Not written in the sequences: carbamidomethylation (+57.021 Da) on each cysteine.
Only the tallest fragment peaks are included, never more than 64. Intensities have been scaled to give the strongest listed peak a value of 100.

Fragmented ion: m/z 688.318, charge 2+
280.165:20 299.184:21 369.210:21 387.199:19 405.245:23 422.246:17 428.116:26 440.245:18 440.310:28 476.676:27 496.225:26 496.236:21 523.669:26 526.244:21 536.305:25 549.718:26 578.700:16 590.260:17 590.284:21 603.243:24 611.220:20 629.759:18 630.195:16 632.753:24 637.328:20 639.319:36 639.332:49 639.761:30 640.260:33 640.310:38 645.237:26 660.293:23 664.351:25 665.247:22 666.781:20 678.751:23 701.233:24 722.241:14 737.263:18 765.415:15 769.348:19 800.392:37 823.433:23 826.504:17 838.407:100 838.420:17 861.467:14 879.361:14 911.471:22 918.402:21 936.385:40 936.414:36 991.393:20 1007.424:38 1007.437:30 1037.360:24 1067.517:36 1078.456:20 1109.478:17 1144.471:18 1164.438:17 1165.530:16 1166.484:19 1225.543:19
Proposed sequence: PLSAAPVEGS(ph)PDR
Estimated confidence: 0.99
Lower-ranked matches: nothing close
Modified residues: phosphorylation on S10
Chemical formula: C55H91N16O23P
Calculated mass: 1374.6181 Da
Matched intensity: 27%
Bond coverage: 5 of 12
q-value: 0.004
From protein: Rab11 family-interacting protein 5 (RAB11FIP5, Q9BXF6)
Position in protein: 529-541
Precursor neutral mass: 1374.621 Da
Fragment matches:
280.165 20 b3-H2O
299.184 21 unknown
369.210 21 b4
387.199 19 y3
405.245 23 unknown
422.246 17 b5-H2O
428.116 26 unknown
440.245 18 b5
440.310 28 unknown
476.676 27 unknown
496.225 26 unknown
496.236 21 unknown
523.669 26 unknown
526.244 21 unknown
536.305 25 unknown
549.718 26 unknown
578.700 16 unknown
590.260 17 unknown
590.284 21 unknown
603.243 24 unknown
611.220 20 y5
629.759 18 unknown
630.195 16 unknown
632.753 24 unknown
637.328 20 unknown
639.319 36 unknown
639.332 49 precursor-H3PO4++
639.761 30 unknown
640.260 33 unknown
640.310 38 unknown
645.237 26 unknown
660.293 23 unknown
664.351 25 unknown
665.247 22 unknown
666.781 20 unknown
678.751 23 unknown
701.233 24 unknown
722.241 14 y6-H2O
737.263 18 unknown
765.415 15 b8
769.348 19 unknown
800.392 37 unknown
823.433 23 unknown
826.504 17 unknown
838.407 100 y8-H3PO4
838.420 17 unknown
861.467 14 unknown
879.361 14 unknown
911.471 22 unknown
918.402 21 unknown
936.385 40 y8
936.414 36 unknown
991.393 20 unknown
1007.424 38 y9
1007.437 30 unknown
1037.360 24 unknown
1067.517 36 y11-H3PO4
1078.456 20 y10
1109.478 17 unknown
1144.471 18 unknown
1164.438 17 unknown
1165.530 16 unknown
1166.484 19 unknown
1225.543 19 unknown

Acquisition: Sample organism: Homo sapiens. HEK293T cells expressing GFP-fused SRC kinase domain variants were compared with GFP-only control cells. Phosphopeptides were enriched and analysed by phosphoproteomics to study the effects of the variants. The sample: strain: HEK293T; material: cell lysate; extract: TiO2 phosphopeptide enrichment. The sample was digested using trypsin.